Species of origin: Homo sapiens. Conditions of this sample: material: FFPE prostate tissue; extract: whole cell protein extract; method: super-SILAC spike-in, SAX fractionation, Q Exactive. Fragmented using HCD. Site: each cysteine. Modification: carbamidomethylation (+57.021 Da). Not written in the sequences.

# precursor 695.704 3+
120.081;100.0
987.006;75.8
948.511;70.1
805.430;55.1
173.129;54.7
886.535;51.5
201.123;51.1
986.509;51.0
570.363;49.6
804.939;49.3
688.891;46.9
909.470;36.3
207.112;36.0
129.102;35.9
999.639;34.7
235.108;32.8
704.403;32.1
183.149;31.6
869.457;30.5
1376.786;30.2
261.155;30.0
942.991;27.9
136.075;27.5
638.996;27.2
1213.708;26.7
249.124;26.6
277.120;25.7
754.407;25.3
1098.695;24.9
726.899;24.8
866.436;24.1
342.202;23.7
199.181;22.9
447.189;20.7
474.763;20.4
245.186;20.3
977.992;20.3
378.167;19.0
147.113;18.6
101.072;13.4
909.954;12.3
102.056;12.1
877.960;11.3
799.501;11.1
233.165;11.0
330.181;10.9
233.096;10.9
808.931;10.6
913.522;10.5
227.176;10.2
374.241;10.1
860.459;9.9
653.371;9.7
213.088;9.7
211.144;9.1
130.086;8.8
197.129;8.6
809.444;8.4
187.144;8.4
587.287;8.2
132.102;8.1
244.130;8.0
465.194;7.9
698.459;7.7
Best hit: ISFETMYDVLSTKPVLNK (near certain)
Modified residues: none
Chemical formula: C95H153N21O29S
Theoretical neutral mass: 2084.0864 Da
Share of listed intensity explained: 64%
Bonds covered: 15 of 17
Protein match: Acid ceramidase (ASAH1, Q13510)
Residues: 349-366
Neutral mass: 2084.090 Da
Residues whose order the peaks leave open: V9-L10, P14-V15
Peak labels: Imm-F = 120.08, y17++ M+1 = 987.01, a2 = 173.13, y8 = 886.54, b2 = 201.12, y17++ = 986.51, y5 = 570.36, y14++ = 804.94, y12++ = 688.89, SF-CO internal = 207.11, y1-H2O = 129.10, SF internal = 235.11, y15++ = 869.46, y12 = 1376.79, y2 = 261.16, y16++ = 942.99, Imm-Y = 136.08, y11 = 1213.71, FE-CO internal = 249.12, FE internal = 277.12, y13++ = 754.41, y10 = 1098.70, y17-NH3++ = 977.99, FET internal = 378.17, y1 = 147.11, Imm-E = 102.06, y7 = 799.50, b3-H2O = 330.18, TM internal = 233.10, y3 = 374.24, y15-H2O++ = 860.46, y1-NH3 = 130.09, PV internal = 197.13, y2-NH3 = 244.13, y6 = 698.46